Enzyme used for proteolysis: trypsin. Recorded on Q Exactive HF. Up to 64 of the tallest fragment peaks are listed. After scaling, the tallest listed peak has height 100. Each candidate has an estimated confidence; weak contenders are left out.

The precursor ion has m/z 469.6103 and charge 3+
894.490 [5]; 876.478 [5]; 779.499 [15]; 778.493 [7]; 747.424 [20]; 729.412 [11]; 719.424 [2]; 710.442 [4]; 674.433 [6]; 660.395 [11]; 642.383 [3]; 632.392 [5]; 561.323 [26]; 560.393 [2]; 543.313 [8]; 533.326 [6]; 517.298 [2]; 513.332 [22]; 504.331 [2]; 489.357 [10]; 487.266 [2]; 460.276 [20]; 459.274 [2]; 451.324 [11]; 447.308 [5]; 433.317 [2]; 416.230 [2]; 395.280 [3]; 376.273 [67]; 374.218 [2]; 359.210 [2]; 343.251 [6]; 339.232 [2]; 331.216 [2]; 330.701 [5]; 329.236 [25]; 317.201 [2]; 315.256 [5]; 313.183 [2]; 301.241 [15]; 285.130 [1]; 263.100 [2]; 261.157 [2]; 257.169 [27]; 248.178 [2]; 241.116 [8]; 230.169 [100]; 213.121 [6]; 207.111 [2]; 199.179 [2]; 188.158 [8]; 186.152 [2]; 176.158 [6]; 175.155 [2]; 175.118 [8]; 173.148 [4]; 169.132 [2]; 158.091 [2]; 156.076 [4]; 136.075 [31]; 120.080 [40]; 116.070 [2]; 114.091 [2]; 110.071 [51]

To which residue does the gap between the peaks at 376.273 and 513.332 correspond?
The distance between the peaks is 137.059, which fits the residue mass of histidine (H), 137.059.

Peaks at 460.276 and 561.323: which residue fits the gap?
The separation is 101.047, consistent with threonine (T) at residue mass 101.048.

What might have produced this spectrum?
* [TMT6plex]-VMTVSFHK[TMT6plex] - 0.99

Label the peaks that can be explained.
376.27 = y_1 | 513.33 = y_2 | 257.17 = y_2++ | 330.70 = y_3++ | 374.22 = y_4++ | 329.24 = b_1 | 460.28 = b_2 | 561.32 = b_3 | 660.40 = b_4 | 747.42 = b_5 | 894.49 = b_6 | 543.31 = b_3-H2O | 642.38 = b_4-H2O | 729.41 = b_5-H2O | 876.48 = b_6-H2O | 301.24 = a_1 | 533.33 = a_3 | 632.39 = a_4 | 719.42 = a_5 | 285.13 = FH internal | 110.07 = Imm-H | 120.08 = Imm-F | 230.17 = tag ion